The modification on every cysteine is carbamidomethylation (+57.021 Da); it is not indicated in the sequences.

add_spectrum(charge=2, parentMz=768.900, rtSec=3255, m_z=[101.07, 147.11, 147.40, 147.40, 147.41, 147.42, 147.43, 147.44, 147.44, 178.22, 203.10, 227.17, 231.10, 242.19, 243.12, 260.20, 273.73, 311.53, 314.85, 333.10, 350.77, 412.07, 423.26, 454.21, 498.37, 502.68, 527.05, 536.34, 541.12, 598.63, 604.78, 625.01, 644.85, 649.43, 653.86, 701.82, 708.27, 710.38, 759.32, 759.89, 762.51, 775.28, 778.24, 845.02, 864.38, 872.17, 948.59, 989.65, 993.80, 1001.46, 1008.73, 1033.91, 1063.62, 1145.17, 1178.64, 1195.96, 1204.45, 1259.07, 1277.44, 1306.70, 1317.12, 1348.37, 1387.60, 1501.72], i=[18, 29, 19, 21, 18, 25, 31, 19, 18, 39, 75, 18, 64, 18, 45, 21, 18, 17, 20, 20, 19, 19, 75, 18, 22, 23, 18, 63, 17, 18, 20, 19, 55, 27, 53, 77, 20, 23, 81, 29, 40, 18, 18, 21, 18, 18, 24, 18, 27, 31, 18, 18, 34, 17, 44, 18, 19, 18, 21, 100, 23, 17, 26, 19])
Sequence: TEQDDWLIIYLK
Reliability: confident
Other possibilities: none close
Chemical formula: C72H109N15O22 | Theoretical neutral mass: 1535.7872 Da | Intensity explained: 41%
Assignments:
  147.11 y1+
  260.20 y2+
  423.26 y3+
  536.34 y4+
  649.43 y5+
  762.51 y6+
  948.59 y7+
  1063.62 y8+
  1178.64 y9+
  1306.70 y10+
  653.86 y10++
  231.10 b2+
  1001.46 b8+
  644.85 y10-H2O++
  203.10 a2+
  227.17 LI internal
  101.07 immonium Q

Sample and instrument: Fragmentation was done with HCD. These are synthetic peptides, not a digest.